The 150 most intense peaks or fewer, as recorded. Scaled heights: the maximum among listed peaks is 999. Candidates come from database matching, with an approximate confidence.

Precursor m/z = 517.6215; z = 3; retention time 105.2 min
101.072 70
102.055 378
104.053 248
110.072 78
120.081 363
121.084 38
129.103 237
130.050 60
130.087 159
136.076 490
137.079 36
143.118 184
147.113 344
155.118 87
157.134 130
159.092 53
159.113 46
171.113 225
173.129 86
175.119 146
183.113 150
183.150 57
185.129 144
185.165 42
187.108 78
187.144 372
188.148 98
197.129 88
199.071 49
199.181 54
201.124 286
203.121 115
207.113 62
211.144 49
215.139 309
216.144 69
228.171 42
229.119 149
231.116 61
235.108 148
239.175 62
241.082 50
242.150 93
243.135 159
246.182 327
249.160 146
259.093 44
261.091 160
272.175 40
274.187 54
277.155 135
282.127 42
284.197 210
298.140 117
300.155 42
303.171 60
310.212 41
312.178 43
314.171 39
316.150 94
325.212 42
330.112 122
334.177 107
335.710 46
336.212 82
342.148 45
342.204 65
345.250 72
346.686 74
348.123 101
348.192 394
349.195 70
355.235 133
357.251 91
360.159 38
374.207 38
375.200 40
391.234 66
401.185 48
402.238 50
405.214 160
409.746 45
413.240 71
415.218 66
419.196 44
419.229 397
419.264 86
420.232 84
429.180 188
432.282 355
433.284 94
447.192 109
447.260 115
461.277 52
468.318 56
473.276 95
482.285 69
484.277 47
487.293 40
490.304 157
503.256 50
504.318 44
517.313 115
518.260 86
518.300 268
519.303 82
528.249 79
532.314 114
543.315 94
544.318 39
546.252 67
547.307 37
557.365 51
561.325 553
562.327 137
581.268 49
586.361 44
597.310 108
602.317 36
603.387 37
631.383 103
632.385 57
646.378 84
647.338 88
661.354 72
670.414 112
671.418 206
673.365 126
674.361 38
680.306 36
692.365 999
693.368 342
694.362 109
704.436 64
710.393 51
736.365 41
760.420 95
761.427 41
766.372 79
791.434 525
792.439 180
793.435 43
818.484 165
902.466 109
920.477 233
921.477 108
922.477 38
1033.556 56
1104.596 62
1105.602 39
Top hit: VALYALEVMESVVK
Confidence in the match: 0.99
PTMs: none; Intensity explained: 52%; Bonds covered: 12 of 13; Organism: Homo sapiens; Measured neutral mass: 1549.843 Da
Fragment matches:
  102.055 Imm-E
  104.053 Imm-M
  129.103 y(1)-H2O+
  130.087 y(1)-NH3+
  136.076 Imm-Y
  137.079 Imm-Y M+1
  143.118 a(2)+
  147.113 y(1)+
  171.113 b(2)+
  173.129 y(3)++
  228.171 y(2)-H2O+
  246.182 y(2)+
  284.197 b(3)+
  298.140 int ESV-H2O
  314.171 int ALE
  316.150 int ESV
  330.112 int MES-H2O
  342.148 int EVM-H2O
  342.204 int LEV
  345.250 y(3)+
  346.686 y(6)++
  348.123 int MES
  348.192 int ALY
  349.195 int ALY M+1
  360.159 int EVM
  413.240 int ALEV
  415.218 int ESVV
  419.229 int ALYA
  419.264 a(4)+
  420.232 int ALYA M+1
  432.282 y(4)+
  433.284 y(4)+ M+1
  447.192 int VMES
  447.260 b(4)+
  461.277 int LYAL
  543.315 y(5)-H2O+
  544.318 y(5)-H2O+ M+1
  561.325 y(5)+
  562.327 y(5)+ M+1
  603.387 a(6)+
  631.383 b(6)+
  632.385 b(6)+ M+1
  692.365 y(6)+
  693.368 y(6)+ M+1
  760.420 b(7)+
  761.427 b(7)+ M+1
  791.434 y(7)+
  792.439 y(7)+ M+1
  793.435 y(7)+ M+2
  902.466 y(8)-H2O+
  920.477 y(8)+
  921.477 y(8)+ M+1
  922.477 y(8)+ M+2
  1033.556 y(9)+
  1104.596 y(10)+
  1105.602 y(10)+ M+1

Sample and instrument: Organism: Homo sapiens. Experimental condition: material: bladder tissue; method: LC-MS/MS, Q Exactive HF. For these spectra the fragmentation method was HCD.